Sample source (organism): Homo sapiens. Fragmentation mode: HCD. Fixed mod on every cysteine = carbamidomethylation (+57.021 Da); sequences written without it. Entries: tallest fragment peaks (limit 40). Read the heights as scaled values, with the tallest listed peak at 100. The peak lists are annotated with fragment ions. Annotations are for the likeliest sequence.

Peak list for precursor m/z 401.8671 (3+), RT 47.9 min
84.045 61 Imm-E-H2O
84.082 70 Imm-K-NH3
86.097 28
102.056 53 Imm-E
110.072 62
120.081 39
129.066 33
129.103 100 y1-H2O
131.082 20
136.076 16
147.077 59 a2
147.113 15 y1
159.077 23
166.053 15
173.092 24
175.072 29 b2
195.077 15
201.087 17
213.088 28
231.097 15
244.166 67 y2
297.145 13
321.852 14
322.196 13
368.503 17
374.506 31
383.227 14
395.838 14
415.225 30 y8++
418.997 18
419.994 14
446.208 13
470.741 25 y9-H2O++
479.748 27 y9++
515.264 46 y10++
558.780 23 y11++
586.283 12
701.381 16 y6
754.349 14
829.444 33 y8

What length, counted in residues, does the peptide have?
Residues: 12.

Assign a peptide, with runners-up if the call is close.
SSAEGAAKEEPK - 99%

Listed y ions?
y1, y2, y6, y8, y9, y10 and y11.